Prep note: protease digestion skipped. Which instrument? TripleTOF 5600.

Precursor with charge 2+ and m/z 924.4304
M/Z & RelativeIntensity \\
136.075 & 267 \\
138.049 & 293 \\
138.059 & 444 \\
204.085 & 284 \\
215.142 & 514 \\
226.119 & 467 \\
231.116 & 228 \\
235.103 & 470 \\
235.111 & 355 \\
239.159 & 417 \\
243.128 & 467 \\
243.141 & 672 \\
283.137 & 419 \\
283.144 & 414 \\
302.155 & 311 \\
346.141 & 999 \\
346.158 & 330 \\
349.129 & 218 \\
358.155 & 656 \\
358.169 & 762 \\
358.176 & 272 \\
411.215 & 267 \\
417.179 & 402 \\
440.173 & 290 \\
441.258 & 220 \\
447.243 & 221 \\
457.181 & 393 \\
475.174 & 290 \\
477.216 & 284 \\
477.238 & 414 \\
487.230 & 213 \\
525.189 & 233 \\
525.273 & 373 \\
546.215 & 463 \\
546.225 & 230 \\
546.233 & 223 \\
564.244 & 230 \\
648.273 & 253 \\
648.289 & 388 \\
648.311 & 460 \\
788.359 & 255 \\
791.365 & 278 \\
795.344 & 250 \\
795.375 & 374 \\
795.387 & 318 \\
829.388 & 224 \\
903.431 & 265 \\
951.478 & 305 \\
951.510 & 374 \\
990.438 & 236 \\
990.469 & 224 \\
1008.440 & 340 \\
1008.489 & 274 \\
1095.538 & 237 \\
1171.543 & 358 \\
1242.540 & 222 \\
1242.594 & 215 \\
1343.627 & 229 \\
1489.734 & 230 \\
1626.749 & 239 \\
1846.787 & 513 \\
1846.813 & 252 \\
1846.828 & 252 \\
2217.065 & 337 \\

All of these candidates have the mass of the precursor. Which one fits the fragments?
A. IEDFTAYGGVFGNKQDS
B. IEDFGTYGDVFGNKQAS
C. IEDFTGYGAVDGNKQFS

The answer is A, IEDFTAYGGVFGNKQDS. Totals of matched b and y ions: 9 for A, 2 for B and 4 for C.

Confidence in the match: high
Labelled peaks:
358.155,b3
215.142,a2
477.238,y4
648.289,y6
795.375,y7
1171.543,y11
1008.489,y10
136.075,imm. Y
1343.627,y13
990.469,y10-18
349.129,y3
1242.594,y12